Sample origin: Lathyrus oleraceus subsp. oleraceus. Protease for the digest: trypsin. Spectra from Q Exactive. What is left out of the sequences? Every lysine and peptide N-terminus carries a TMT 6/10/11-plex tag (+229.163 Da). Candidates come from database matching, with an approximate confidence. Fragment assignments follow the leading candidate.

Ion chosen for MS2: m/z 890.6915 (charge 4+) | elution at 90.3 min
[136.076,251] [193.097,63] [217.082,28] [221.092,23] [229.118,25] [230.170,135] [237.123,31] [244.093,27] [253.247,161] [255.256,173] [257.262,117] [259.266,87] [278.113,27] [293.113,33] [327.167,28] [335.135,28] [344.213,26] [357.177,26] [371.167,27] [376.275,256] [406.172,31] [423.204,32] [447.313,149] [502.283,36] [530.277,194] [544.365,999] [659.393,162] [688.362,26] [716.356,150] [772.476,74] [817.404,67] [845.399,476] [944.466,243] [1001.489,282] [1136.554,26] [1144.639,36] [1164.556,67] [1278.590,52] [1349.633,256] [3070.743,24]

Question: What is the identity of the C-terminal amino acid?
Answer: Lysine, symbol K.

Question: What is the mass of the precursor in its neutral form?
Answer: 3558.737 Da, which is the difference m/z − 1.00728 multiplied by 4.

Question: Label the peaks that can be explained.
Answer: 376.275 -> y1 | 447.313 -> y2 | 544.365 -> y3 | 659.393 -> y4 | 772.476 -> y5 | 1144.639 -> y9 | 344.213 -> b1 | 530.277 -> b3 | 716.356 -> b4 | 845.399 -> b5 | 944.466 -> b6 | 1001.489 -> b7 | 1164.556 -> b8 | 1278.590 -> b9 | 1349.633 -> b10 | 502.283 -> a3 | 688.362 -> a4 | 817.404 -> a5 | 1136.554 -> a8 | 193.097 -> int GY-28 | 217.082 -> int TD | 221.092 -> int GY | 229.118 -> int EV | 244.093 -> int EN | 278.113 -> int YN | 293.113 -> int YE | 335.135 -> int GYN | 357.177 -> int ENL | 406.172 -> int GYNA | 136.076 -> imm Y | 230.170 -> whole tag

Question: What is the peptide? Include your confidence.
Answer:
#1 NGEWEVGYNAMTDTYENLVESGVIDPAK (0.99)

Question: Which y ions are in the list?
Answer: y1, y2, y3, y4, y5 and y9.

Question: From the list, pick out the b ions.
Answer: b1, b3, b4, b5, b6, b7, b8, b9 and b10.

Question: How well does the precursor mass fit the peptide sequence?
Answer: From the calculated m/z, 890.6880, an error of +3.9 ppm follows.